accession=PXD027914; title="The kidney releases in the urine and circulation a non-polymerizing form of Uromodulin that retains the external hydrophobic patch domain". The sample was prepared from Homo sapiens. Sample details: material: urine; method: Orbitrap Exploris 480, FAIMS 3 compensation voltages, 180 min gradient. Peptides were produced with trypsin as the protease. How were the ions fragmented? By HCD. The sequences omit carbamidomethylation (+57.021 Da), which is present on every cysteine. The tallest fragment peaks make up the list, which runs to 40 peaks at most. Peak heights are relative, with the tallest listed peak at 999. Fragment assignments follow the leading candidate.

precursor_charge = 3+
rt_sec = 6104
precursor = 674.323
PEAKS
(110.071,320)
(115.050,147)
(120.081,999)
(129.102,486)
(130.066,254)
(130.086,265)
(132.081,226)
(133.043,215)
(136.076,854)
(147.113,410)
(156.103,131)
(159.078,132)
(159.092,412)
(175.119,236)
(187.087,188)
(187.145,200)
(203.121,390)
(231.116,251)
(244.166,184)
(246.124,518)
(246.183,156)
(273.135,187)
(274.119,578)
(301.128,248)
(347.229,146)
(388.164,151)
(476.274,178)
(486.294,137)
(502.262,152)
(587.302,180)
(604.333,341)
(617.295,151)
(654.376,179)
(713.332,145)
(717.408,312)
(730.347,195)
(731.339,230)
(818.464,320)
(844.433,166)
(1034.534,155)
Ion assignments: 129.102 [y1-18], 130.086 [y1-17], 147.113 [y1], 159.092 [imm W], 246.124 [a2], 246.183 [y2], 274.119 [b2], 347.229 [y3], 388.164 [b3], 476.274 [y4], 587.302 [y5-17], 604.333 [y5], 717.408 [y6], 818.464 [y7], 1034.534 [y9]
Assignment: SWNWLNGEDTTIQETVK (99%)
Formula: C89H133N23O31; Share of listed intensity explained: 41%; Species: Homo sapiens; Order not fixed by the main ion series: S1-W2, W4-E8, D9-T10